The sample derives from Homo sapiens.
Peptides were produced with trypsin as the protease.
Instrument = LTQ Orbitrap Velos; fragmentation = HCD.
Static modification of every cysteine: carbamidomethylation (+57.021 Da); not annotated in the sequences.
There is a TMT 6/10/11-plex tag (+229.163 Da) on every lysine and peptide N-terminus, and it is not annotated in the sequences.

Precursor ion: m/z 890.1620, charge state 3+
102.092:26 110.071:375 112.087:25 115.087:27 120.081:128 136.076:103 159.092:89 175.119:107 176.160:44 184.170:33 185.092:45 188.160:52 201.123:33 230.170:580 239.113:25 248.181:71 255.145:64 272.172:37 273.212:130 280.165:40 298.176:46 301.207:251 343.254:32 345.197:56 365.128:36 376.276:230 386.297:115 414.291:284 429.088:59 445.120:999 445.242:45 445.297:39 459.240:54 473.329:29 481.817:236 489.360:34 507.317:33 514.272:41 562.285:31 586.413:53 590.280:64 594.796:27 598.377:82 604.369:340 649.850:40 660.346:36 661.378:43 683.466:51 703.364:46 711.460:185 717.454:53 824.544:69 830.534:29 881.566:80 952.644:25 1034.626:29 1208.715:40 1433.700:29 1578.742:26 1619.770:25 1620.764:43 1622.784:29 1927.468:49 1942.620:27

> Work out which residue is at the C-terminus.
K, that is, lysine.

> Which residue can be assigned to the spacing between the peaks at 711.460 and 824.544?
Peak-to-peak difference 113.084; matches leucine or isoleucine (L/I), residue mass 113.084.

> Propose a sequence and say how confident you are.
AIPSIIGVNNHECGFLLPMK
Confidence in the match: 99%
Other contenders: none

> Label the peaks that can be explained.
376.276 -> y_1, 507.317 -> y_2, 604.369 -> y_3, 717.454 -> y_4, 830.534 -> y_5, 1034.626 -> y_7, 301.207 -> b_1, 414.291 -> b_2, 598.377 -> b_4, 711.460 -> b_5, 824.544 -> b_6, 881.566 -> b_7, 1208.715 -> b_10, 273.212 -> a_1, 386.297 -> a_2, 683.466 -> a_5, 280.165 -> int IPS-H2O, 298.176 -> int IPS, 365.128 -> int CGF, 110.071 -> immonium H, 120.081 -> immonium F, 230.170 -> whole tag

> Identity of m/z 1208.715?
m/z 1208.715 represents b_10, namely the first 10 residues (AIPSIIGVNN), charge 1+.

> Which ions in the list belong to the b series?
b1, b2, b4, b5, b6, b7 and b10.

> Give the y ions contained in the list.
y1, y2, y3, y4, y5 and y7.

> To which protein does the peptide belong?
Carboxylesterase 5A (CES5A, Q6NT32), residues 334 to 353.